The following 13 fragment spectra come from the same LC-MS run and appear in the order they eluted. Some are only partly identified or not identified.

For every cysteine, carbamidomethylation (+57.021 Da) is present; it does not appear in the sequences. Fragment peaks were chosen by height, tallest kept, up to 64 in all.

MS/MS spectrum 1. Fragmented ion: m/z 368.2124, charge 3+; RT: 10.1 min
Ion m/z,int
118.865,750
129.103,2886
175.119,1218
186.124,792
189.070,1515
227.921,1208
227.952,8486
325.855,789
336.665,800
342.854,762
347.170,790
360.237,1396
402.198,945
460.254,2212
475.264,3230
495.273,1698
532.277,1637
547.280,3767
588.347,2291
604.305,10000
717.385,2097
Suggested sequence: KGTVVAEKDR
Est. probability: 0.85
Modifications: none | Precursor mass error: +1.0 ppm | Intensity explained: 16%
Peak annotations: 175.119 y(1)+, 186.124 b(2)+, 547.280 y(4)+, 717.385 y(6)+

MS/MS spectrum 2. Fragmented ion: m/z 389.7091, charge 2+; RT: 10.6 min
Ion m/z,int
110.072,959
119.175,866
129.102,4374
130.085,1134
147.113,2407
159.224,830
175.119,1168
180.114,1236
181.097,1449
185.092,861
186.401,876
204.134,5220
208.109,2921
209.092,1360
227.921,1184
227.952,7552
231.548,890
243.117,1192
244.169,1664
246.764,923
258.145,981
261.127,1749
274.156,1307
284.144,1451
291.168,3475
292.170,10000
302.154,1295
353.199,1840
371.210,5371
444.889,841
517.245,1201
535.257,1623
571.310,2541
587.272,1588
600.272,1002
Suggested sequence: no reliable match

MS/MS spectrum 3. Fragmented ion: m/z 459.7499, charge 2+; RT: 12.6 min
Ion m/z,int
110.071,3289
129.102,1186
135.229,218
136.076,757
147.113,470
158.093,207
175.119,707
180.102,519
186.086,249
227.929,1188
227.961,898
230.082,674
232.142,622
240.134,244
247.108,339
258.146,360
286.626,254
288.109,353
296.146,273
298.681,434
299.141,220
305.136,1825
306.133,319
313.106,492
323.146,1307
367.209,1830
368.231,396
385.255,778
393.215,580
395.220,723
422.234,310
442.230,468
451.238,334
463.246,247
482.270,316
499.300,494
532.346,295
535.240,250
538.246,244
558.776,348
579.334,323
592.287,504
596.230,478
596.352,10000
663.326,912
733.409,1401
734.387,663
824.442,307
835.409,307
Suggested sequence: GQHPNPLR
Est. probability: 0.80
Peak annotations: 110.071 immonium H, 158.093 a(2)+, 175.119 y(1)+, 186.086 b(2)+, 298.681 y(5)++, 305.136 b(3)-H2O+, 323.146 b(3)+, 367.209 y(6)++, 368.231 y(3)-NH3+, 385.255 y(3)+, 451.238 prec-NH3++, 482.270 y(4)-NH3+, 499.300 y(4)+, 596.352 y(5)+, 733.409 y(6)+

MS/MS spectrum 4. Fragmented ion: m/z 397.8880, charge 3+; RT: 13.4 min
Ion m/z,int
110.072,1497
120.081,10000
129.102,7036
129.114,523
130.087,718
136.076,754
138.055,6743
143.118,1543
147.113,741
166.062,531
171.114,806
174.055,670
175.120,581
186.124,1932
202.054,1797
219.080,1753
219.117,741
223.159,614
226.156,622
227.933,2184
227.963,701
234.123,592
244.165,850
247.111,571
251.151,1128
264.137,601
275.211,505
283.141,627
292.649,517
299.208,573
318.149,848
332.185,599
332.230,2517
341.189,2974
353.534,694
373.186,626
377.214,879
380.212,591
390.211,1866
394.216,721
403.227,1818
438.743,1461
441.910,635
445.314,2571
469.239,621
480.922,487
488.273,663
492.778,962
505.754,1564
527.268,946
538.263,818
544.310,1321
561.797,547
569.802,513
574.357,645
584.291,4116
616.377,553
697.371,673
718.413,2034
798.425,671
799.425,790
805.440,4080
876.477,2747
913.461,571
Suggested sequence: none found
Several fragments fit a peptide of similar m/z: AM(+15.99)VASGSELGKK, 3+, precursor 398.55. Ions: 147.113 y(1)+, 219.080 b(2)+, 318.149 b(3)+, 332.230 y(3)+, 445.314 y(4)+, 574.357 y(5)+, 718.413 y(7)+, 805.440 y(8)+, 876.477 y(9)+

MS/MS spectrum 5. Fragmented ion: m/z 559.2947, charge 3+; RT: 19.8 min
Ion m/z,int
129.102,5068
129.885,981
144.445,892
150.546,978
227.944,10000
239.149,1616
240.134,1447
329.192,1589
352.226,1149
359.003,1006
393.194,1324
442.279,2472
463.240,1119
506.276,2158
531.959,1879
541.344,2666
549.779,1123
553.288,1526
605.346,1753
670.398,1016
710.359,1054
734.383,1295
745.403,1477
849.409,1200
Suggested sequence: unknown

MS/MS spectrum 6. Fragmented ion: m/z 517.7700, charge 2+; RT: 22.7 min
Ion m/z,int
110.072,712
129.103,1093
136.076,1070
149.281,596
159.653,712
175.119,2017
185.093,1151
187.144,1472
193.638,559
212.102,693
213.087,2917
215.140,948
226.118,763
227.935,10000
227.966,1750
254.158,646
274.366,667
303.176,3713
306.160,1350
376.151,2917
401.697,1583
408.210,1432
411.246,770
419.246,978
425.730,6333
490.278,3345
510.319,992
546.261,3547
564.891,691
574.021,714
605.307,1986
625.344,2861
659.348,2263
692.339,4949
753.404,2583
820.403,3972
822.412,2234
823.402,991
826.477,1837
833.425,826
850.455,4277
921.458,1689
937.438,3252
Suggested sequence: (+42.01)-AAPQDVHVR
Est. probability: 0.80
Peak annotations: 110.072 immonium H, 175.119 y(1)+, 185.093 b(2)+, 411.246 y(3)+, 425.730 y(7)++, 510.319 y(4)+, 625.344 y(5)+, 753.404 y(6)+, 833.425 y(7)-NH3+, 850.455 y(7)+
Likely interfering peptide: PDYLGADQR, 2+, precursor 517.75. Ions: 213.087 b(2)+, 303.176 y(2)+, 376.151 b(3)+, 546.261 b(5)+, 659.348 y(6)+, 822.412 y(7)+, 937.438 y(8)+

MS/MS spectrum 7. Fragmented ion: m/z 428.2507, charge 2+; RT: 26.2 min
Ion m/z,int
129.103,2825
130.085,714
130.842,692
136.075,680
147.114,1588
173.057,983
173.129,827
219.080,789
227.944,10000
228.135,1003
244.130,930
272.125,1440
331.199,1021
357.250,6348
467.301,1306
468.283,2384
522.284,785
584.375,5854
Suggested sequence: DGVVQPLK
Est. probability: 0.75
Peak annotations: 129.103 y(1)-H2O+, 130.085 y(1)-NH3+, 147.114 y(1)+, 173.057 b(2)+, 228.135 VQ internal, 244.130 a(3)+, 272.125 b(3)+, 357.250 y(3)+, 467.301 y(4)-H2O+, 468.283 y(4)-NH3+, 584.375 y(5)+

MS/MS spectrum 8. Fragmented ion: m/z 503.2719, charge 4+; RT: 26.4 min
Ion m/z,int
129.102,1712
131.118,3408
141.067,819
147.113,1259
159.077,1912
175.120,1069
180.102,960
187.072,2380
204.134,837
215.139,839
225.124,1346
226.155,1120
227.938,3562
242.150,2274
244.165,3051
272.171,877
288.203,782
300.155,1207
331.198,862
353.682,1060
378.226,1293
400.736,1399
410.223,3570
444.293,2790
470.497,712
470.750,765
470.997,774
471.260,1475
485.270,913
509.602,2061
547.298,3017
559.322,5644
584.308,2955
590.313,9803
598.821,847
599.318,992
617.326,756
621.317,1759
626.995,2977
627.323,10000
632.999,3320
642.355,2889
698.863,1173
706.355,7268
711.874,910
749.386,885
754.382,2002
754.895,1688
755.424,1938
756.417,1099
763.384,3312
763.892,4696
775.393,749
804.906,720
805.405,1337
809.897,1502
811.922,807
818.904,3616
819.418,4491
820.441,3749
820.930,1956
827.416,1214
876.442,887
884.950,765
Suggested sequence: LQELSSRPSPDRELASPK
Est. probability: 0.98
Modifications: none | Precursor mass error: +2.1 ppm | Intensity explained: 34%
Peak annotations: 129.102 y(1)-H2O+, 147.113 y(1)+, 225.124 b(2)-NH3+, 226.155 y(2)-H2O+, 242.150 b(2)+, 244.165 y(2)+, 331.198 y(3)+, 400.736 y(7)++, 509.602 y(14)+++, 547.298 y(15)+++, 590.313 y(16)+++, 598.821 y(11)++, 599.318 y(11)++ isotope, 632.999 y(17)+++, 711.874 y(13)-NH3++, 754.895 y(14)-H2O++, 763.892 y(14)++, 811.922 y(15)-NH3++, 820.441 y(15)++, 876.442 y(16)-NH3++, 884.950 y(16)++
Likely interfering peptide: GEIM(+15.99)DGVIR, 2+, precursor 503.26. Ions: 175.120 y(1)+, 187.072 b(2)+, 288.203 y(2)+, 300.155 b(3)+, 444.293 y(4)+, 559.322 y(5)+, 706.355 y(6)+

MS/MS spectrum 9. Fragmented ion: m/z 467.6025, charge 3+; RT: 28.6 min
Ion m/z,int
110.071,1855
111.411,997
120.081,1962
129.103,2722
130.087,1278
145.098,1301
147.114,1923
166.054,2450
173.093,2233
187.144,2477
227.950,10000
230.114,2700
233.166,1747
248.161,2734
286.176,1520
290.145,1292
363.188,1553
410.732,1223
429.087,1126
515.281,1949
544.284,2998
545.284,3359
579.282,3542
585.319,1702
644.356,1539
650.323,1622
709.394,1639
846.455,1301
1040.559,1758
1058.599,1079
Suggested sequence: ITQVLHFAKDTK
Est. probability: 0.98
Modifications: none | Precursor mass error: +2.4 ppm | Intensity explained: 49%
Peak annotations: 110.071 immonium H, 120.081 immonium F, 129.103 y(1)-H2O+, 130.087 y(1)-NH3+, 147.114 y(1)+, 173.093 y(3)-H2O++, 187.144 a(2)+, 230.114 TQ internal, 248.161 y(2)+, 363.188 y(3)+, 545.284 y(5)-NH3+, 585.319 y(10)-NH3++, 644.356 y(11)++, 709.394 y(6)+, 846.455 y(7)+, 1058.599 y(9)+

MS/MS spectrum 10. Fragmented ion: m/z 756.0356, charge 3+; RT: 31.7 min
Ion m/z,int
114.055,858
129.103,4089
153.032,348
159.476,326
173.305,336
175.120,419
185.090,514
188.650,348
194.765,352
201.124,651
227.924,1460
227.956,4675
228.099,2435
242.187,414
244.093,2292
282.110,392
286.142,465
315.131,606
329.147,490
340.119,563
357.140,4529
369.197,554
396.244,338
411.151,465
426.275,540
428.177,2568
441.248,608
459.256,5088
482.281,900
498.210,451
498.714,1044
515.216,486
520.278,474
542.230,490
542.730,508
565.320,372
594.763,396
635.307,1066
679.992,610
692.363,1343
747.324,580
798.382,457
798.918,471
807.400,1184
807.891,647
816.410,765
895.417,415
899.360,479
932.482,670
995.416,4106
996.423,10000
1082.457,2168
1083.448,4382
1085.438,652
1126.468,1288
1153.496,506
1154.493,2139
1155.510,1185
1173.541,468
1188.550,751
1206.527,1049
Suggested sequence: no confident match

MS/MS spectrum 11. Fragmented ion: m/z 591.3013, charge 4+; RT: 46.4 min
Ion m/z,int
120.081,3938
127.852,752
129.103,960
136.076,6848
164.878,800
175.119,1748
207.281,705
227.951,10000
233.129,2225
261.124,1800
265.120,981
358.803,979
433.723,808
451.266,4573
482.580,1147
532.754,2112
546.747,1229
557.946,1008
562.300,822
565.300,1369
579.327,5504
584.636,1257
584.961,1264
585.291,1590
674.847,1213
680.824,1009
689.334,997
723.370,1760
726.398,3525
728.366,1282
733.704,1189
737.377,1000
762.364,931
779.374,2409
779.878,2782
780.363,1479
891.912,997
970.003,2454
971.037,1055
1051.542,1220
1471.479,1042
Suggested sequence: YPYEEGIRKEEELFQYLR
Est. probability: 0.90
Modifications: none | Precursor mass error: +5.1 ppm | Intensity explained: 46%
Peak annotations: 120.081 immonium F, 136.076 immonium Y, 175.119 y(1)+, 233.129 a(2)+, 261.124 b(2)+, 451.266 y(3)+, 562.300 y(4)-NH3+, 579.327 y(4)+, 726.398 y(5)+, 733.704 y(17)+++, 762.364 b(12)++, 970.003 y(15)++, 1051.542 y(16)++

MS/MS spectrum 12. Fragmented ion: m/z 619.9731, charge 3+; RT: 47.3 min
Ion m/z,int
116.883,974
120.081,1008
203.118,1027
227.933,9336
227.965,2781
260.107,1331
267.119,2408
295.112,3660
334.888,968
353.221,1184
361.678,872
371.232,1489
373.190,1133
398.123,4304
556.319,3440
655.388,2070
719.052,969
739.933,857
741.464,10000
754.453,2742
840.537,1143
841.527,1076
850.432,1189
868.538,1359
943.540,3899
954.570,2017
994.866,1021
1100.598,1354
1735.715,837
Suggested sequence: no reliable match

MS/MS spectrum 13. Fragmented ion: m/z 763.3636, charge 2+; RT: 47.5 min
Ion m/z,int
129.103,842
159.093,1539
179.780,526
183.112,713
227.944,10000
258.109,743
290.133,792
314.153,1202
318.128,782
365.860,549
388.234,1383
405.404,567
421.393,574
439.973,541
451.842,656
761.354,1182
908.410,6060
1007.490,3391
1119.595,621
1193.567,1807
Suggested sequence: not identified

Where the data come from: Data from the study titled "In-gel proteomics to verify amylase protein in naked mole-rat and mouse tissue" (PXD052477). Organisms in this study: Mus musculus and Heterocephalus glaber. Sample conditions: extract: in-gel tryptic digest. Digestion enzyme: trypsin. Peptides were fragmented with HCD and the spectra were recorded on Orbitrap Exploris 480.